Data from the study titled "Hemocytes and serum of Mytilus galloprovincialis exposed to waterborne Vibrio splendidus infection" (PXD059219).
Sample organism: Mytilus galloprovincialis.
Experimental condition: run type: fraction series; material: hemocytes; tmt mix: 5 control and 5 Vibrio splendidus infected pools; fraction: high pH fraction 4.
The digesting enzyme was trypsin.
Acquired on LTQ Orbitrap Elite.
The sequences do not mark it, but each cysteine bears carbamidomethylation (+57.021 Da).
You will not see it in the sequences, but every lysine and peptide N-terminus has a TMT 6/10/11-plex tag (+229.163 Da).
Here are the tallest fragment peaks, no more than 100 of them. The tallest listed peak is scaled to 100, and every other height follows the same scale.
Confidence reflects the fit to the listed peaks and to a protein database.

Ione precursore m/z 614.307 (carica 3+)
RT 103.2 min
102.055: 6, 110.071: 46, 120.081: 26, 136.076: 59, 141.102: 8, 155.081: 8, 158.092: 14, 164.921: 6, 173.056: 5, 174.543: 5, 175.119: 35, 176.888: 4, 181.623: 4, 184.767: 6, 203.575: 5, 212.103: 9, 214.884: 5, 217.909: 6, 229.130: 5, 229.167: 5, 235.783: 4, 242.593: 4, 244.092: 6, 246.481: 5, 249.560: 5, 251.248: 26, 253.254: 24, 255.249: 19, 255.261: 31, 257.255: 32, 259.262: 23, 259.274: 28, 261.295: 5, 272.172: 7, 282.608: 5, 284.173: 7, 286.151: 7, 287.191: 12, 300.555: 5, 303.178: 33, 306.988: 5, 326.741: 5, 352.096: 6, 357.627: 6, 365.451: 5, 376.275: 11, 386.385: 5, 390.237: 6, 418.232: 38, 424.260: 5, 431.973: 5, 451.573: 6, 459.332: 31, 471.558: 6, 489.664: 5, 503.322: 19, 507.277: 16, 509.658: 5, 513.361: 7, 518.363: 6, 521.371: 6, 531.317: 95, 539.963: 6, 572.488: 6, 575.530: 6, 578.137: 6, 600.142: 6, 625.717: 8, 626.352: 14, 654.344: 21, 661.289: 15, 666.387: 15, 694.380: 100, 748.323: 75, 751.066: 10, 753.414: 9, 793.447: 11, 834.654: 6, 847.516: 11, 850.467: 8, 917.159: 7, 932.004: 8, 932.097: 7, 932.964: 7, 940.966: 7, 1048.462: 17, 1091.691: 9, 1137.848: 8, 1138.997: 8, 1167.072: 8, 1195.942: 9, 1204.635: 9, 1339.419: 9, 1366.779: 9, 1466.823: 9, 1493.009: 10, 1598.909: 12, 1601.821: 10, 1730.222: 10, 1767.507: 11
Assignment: GMLYVGSGVSGGEDGAR - near certain
PTMs: only the fixed ones | Chemical formula: C74[13C]4H126N21[15N]O27S | Theoretical neutral mass: 1839.8988 Da | Protein: 6-phosphogluconate dehydrogenase, decarboxylating (MGAL_10B021916, A0A8B6H4C2) | Residues: 167-183 | Measured neutral mass: 1839.899 Da
What each peak is:
* 102.055 = Imm-E
* 136.076 = Imm-Y
* 158.092 = y1-NH3+
* 175.119 = y1+
* 229.130 = y2-NH3+
* 244.092 = internal GGE
* 286.151 = y3-NH3+
* 287.191 = b1+
* 303.178 = y3+
* 390.237 = a2+
* 418.232 = b2+
* 503.322 = a3+
* 531.317 = b3+
* 661.289 = y7+
* 666.387 = a4+
* 694.380 = b4+
* 748.323 = y8+
* 793.447 = b5+
* 850.467 = b6+
* 1048.462 = y12+